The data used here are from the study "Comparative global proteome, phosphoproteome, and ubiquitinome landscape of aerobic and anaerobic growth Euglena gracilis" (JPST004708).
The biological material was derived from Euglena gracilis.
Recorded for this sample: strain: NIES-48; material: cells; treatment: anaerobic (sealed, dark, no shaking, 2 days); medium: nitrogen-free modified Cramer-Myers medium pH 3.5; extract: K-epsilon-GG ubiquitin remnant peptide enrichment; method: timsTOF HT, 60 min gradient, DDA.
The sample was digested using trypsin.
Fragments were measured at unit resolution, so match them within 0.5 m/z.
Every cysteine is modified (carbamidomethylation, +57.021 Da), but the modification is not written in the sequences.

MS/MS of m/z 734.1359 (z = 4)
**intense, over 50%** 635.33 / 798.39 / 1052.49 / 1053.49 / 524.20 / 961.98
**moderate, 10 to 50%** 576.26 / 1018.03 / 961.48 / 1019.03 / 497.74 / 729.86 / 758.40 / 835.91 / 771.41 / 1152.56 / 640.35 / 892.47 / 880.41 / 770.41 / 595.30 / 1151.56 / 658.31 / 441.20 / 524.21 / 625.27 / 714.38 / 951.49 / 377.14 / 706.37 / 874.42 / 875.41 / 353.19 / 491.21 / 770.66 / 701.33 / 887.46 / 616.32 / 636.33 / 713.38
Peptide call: EHALLAYTLGVK(gg)QMIVATNK(gg)FDDK - 0.70 or another sequence or form - 0.30
Precursor neutral mass: 2932.514 Da
Marked peaks: 377.14 y3 | 441.20 y6^2+ or b8-H2O^2+ | 491.21 y7^2+ | 524.20 y4 | 576.26 y9^2+ | 595.30 b15^3+ | 635.33 b6 | 636.33 b6 iso1 | 706.37 b12^2+ | 729.86 parent-H2O^4+ | 770.41 a7 or b13^2+ | 798.39 b7 | 835.91 b14^2+ | 874.42 y13-H2O^2+ | 880.41 y6 | 892.47 b15^2+ | 961.98 y15^2+ | 1018.03 y16^2+ | 1052.49 y8 | 1053.49 y8 iso1 | 1151.56 y9